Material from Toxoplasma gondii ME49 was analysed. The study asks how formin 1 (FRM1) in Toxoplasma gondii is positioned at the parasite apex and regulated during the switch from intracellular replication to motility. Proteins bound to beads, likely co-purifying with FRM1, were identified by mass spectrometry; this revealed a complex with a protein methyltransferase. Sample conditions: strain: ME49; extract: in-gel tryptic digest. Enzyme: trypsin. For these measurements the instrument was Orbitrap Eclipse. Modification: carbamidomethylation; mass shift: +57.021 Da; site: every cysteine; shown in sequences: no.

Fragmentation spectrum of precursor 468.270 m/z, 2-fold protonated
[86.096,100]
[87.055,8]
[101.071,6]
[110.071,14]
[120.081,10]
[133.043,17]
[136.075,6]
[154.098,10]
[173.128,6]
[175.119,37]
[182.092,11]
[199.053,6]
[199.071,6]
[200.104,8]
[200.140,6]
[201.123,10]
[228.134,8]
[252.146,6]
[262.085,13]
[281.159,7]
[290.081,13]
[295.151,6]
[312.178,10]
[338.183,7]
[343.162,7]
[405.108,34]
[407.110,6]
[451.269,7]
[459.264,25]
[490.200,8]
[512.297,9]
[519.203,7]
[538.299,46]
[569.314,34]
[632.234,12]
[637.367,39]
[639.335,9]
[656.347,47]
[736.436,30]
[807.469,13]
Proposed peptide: QAVVSLYR
Match confidence: 0.99
Modified residues: none
Molecular formula: C42H70N12O12
Species: Toxoplasma gondii
Neutral mass: 934.525 Da
Order taken from the database: none
What each peak is: 86.096 immonium L/I, 101.071 a1, 136.075 immonium Y, 173.128 internal-SL-CO, 175.119 y1, 182.092 b2-H2O, 200.104 b2, 201.123 internal-SL, 281.159 b3-H2O, 338.183 y2, 451.269 y3, 459.264 p-H2O++, 538.299 y4, 637.367 y5, 736.436 y6, 807.469 y7
Looks chimeric with: CEDINISGSLHR (3+), giving 290.081 b2, 312.178 y2, 405.108 b3, 512.297 y4, 569.314 y5, 632.234 b5, 656.347 y6